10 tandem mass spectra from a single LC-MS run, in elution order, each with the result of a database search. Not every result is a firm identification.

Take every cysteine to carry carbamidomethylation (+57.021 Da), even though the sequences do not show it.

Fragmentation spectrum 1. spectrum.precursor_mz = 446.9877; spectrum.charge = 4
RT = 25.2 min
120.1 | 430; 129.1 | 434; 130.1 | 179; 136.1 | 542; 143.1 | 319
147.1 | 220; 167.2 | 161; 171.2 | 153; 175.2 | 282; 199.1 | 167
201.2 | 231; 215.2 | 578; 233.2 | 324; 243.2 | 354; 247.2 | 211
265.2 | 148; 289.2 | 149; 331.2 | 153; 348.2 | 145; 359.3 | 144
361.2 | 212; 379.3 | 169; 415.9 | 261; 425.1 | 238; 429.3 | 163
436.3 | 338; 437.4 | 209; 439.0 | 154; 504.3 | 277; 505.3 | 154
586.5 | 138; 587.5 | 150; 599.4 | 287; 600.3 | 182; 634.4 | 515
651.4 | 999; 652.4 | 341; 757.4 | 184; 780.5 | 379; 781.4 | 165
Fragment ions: no ion series assigned
First choice: no peptide assigned

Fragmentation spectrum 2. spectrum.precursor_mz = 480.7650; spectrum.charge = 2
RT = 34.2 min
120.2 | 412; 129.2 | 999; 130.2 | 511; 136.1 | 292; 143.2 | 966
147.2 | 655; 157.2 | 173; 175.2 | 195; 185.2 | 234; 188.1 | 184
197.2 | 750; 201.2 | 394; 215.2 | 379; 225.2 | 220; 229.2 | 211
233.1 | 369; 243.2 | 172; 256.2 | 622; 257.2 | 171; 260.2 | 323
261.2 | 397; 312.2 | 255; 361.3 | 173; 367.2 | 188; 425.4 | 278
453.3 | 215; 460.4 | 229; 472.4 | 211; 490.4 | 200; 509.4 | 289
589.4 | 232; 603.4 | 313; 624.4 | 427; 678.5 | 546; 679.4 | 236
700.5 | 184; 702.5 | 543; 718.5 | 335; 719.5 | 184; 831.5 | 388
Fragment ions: y1+ 147.2, y2+ 260.2, y4+ 460.4, y5+ 589.4, y6+ 718.5, y7+ 831.5, y1-H2O+ 129.2, y6-H2O+ 700.5, b2-H2O+ 225.2, a2+ 215.2, b2+ or y2-NH3+ 243.2, y6+ M+1 719.5
First choice: ELEESLLK, probable

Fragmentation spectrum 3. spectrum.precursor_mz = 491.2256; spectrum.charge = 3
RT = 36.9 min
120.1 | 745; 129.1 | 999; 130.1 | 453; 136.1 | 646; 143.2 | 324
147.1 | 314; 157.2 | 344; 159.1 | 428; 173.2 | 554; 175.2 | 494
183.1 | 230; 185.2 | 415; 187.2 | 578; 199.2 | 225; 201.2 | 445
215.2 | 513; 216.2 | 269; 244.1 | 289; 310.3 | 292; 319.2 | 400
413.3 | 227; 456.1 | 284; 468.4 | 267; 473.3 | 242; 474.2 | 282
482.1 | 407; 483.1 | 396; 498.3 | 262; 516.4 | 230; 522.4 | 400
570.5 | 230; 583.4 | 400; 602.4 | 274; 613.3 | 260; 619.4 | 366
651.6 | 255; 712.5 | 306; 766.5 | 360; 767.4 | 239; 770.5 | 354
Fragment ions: no ion series assigned
First choice: none found

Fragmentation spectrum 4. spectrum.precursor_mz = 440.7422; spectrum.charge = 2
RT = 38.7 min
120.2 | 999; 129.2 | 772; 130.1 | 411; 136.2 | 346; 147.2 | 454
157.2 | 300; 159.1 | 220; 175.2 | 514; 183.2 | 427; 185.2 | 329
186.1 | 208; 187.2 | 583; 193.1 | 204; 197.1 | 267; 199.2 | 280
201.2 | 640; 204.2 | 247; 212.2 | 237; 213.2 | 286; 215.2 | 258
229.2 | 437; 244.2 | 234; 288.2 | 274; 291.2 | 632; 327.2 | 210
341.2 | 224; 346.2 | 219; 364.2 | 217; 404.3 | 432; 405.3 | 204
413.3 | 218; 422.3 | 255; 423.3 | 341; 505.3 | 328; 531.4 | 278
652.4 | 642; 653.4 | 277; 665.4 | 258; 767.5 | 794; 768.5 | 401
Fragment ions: y1+ 147.2, y2+ 204.2, y3+ 291.2, y4+ 404.3, y5+ 505.3, y6+ 652.4, y7+ 767.5, b2+ 229.2, y1-H2O+ 129.2, y5-H2O++ 244.2, b2-NH3+ 212.2, a2+ 201.2, F immonium 120.2, y6+ M+1 653.4, y7+ M+1 768.5
First choice: IDFTLSGK, confident

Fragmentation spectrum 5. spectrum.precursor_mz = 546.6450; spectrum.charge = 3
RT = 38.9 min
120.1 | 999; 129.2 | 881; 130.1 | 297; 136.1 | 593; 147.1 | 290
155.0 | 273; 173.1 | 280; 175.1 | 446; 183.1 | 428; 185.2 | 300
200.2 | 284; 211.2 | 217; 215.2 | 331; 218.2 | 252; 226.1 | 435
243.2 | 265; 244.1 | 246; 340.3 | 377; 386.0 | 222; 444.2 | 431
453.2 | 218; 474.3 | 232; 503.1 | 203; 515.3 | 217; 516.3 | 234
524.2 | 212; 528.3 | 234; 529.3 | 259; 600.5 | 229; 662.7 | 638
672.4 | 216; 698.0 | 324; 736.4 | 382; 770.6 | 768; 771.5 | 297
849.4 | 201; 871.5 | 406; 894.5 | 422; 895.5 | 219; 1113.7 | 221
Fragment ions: y1+ 175.1, y6+ 770.6, y6++ 386.0, y7+ 871.5, y9+ 1113.7, y11++ 662.7, y12++ 698.0, b2+ 173.1, b2-H2O+ 155.0, b3-H2O+ 226.1, b10-H2O++ 474.3, y6+ M+1 771.5
First choice: ATAAPLELTPLEQKR, confident

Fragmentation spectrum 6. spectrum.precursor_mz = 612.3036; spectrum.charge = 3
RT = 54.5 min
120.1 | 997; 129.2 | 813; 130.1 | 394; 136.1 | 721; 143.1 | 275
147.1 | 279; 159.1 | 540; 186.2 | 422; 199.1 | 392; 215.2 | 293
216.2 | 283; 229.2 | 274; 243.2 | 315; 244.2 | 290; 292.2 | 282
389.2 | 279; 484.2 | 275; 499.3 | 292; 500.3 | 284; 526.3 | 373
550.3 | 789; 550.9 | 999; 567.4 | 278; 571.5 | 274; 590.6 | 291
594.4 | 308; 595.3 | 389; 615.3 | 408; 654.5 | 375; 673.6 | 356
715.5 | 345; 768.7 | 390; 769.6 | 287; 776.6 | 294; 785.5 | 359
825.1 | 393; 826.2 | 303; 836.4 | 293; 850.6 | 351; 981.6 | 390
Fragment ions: y3+ 389.2, y4+ 526.3, y5+ 673.6, y6+ 836.4, y9++ 590.6, y10++ 654.5, y12++ 776.6, y13++ 825.1, a2+ 159.1, F immonium 120.1, Y immonium 136.1
First choice: DAPEDKLETYFHLTR, confident

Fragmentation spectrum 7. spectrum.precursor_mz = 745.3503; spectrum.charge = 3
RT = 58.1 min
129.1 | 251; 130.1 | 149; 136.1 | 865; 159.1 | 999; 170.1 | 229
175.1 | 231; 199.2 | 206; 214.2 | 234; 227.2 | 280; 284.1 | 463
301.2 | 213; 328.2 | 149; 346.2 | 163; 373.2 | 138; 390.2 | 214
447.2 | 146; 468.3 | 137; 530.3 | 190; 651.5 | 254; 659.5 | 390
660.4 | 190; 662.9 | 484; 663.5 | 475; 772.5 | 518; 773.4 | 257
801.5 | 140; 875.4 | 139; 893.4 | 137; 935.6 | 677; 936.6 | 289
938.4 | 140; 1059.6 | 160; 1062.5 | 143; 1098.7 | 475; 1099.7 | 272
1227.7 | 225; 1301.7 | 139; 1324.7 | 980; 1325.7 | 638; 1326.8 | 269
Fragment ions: y1+ 175.1, y4+ 530.3, y5+ 659.5, y6+ 772.5, y7+ 935.6, y7++ 468.3, y8+ 1098.7, y9+ 1227.7, y10+ 1324.7, y10++ 662.9, b2+ 301.2, b2-NH3+ 284.1, b7-NH3+ 893.4, Y immonium 136.1, W immonium 159.1, y5+ M+1 660.4, y6+ M+1 773.4, y7+ M+1 936.6, y8+ M+1 1099.7, y10+ M+1 1325.7
First choice: WNTEDTYPEYYIENLKR, confident

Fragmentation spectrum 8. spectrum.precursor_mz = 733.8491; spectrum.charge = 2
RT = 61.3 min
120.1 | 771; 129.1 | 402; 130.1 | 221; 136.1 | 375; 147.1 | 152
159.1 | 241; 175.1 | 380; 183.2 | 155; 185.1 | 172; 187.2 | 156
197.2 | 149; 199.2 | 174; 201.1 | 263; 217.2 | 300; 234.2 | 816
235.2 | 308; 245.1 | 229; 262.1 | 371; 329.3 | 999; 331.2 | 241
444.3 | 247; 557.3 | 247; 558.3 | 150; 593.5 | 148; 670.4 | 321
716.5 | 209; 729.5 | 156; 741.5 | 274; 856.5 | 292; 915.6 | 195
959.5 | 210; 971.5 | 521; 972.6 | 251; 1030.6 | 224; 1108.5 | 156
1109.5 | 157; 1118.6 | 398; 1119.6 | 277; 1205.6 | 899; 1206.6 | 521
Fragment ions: y1+ 175.1, y3+ 329.3, y4+ 444.3, y5+ 557.3, y6+ 670.4, y7+ 741.5, y8+ 856.5, y9+ 971.5, y10+ 1118.6, y11+ 1205.6, b2+ 262.1, b2-NH3+ 245.1, b3-H2O+ 331.2, a2+ 234.2, F immonium 120.1, y9+ M+1 972.6, y10+ M+1 1119.6, y11+ M+1 1206.6
First choice: NFSFDDALIDGPR, confident

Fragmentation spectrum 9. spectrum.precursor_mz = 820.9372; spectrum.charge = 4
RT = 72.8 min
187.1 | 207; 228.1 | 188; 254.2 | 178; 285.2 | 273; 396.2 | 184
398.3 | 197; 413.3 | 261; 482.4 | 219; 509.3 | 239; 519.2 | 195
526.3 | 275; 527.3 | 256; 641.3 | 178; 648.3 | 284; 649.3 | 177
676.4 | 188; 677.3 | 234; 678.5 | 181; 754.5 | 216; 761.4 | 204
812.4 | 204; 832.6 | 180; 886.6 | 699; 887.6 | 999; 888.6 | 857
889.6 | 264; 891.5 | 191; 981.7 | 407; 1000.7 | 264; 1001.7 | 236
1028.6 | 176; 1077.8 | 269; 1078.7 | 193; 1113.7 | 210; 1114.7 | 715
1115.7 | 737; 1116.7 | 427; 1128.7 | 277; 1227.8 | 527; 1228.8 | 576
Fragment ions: y5+ 519.2, y6+ 648.3, y7+ 761.4, y19++ 1077.8, b13++ 677.3, y2-H2O+ 228.1, y15-H2O++ 832.6, a10+ 1028.6
First choice: VTVEEKPEGSAPEFVQPLKVLELIEGESAR, possible

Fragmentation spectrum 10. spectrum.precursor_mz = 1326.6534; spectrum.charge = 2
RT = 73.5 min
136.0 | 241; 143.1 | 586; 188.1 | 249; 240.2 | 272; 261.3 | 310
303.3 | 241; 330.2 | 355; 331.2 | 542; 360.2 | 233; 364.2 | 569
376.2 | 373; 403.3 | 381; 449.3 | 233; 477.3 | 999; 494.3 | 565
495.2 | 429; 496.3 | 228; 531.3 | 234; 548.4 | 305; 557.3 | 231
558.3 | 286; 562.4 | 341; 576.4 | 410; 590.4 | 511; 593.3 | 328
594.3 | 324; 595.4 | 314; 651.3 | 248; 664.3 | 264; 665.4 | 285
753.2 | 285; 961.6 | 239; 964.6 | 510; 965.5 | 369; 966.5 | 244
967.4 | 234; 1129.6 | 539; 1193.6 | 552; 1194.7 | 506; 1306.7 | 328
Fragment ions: y8+ 964.6, y11+ 1193.6, y12+ 1306.7, b3+ 330.2, b4+ 477.3, b5+ 590.4, a4+ 449.3, a5+ 562.4, y8+ M+1 965.5, y11+ M+1 1194.7
First choice: LTDFLVPLCDATIGTASLM[Oxidation]NNVDR, probable

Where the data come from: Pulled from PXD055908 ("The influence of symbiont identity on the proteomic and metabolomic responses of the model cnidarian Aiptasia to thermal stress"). Biological source: Exaiptasia diaphana. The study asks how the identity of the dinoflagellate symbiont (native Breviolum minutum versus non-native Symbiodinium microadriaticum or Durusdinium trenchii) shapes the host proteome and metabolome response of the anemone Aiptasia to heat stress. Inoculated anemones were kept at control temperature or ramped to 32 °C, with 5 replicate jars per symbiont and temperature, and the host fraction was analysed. enzyme=trypsin. Run on Orbitrap Fusion Lumos, fragmented with HCD. MS2 resolution: low (0.5 m/z tolerance).